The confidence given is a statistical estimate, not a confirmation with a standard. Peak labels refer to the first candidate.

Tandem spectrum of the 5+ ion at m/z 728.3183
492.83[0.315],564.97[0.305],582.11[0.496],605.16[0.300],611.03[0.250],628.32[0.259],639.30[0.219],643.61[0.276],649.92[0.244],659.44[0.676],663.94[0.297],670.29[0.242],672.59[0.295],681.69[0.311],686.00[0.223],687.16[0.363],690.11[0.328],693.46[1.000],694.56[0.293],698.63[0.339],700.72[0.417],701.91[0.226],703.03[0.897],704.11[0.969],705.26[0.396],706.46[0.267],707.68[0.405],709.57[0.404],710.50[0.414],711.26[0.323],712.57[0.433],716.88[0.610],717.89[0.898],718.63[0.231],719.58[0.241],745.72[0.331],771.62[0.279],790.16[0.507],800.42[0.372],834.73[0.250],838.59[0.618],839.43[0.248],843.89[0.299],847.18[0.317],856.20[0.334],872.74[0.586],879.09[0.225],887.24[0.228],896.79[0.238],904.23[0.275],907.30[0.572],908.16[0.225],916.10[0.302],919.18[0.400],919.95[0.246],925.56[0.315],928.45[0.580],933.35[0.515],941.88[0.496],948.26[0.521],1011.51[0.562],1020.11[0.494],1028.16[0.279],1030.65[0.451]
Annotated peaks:
- b12++, 670.29
- y6, 672.59
- y16++, 904.23
- b16++, 916.10
- y17++, 948.26
- b18++, 1030.65
Candidate sequences:
1) KIALESEGRPEEQM[+15.9949]ESDNC[+71.0371]SGGDDDWTHLSSK (very low)

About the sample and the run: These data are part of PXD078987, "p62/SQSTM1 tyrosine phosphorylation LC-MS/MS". Sample: Homo sapiens. Sample conditions: strain: HEK293T; material: cells; genotype: Flag-p62 with kinase-dead Lck K273R overexpression; treatment: pervanadate; time: 24 h transfection, 20 min pervanadate; extract: anti-Flag immunoprecipitate, in-gel tryptic digest. The peptides result from digestion with trypsin. Precursors were fragmented using CID; instrument: LTQ Orbitrap Elite. Low-resolution MS/MS; allow 0.5 m/z on fragment masses.